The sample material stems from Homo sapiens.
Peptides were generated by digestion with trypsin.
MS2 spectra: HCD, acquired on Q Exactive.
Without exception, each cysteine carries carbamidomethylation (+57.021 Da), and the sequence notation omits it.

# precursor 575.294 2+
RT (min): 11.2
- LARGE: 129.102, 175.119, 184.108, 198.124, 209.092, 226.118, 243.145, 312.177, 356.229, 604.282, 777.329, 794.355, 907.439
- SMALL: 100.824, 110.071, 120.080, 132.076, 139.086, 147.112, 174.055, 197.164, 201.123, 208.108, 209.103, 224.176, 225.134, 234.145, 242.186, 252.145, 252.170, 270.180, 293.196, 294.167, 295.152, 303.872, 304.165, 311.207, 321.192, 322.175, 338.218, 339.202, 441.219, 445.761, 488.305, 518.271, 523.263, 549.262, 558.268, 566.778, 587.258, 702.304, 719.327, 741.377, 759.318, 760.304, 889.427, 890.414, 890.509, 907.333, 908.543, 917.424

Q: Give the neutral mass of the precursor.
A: Taking the proton mass 1.00728 off the m/z and then multiplying by 2 gives 1148.573 Da.

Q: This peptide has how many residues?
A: The peptide is 8 residues long.

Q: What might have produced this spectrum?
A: NKIW[Trp->Kynurenin]YEHR
Estimated probability: 90%

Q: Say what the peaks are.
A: 110.071 [Imm-H], 175.119 [y1], 225.134 [b2-H2O], 226.118 [b2-NH3], 242.186 [KI internal], 243.145 [b2], 294.167 [y2-H2O], 295.152 [y2-NH3], 304.165 [IW[Trp->Kynurenin] internal], 312.177 [y2], 338.218 [b3-H2O], 339.202 [b3-NH3], 356.229 [b3], 441.219 [y3], 518.271 [y7^2+], 566.778 [precursor-NH3^2+], 587.258 [y4-NH3], 604.282 [y4], 777.329 [y5-NH3], 794.355 [y5], 889.427 [y6-H2O], 890.414 [y6-NH3], 907.439 [y6]

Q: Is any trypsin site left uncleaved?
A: No cut occurred after K2, so the count is 1.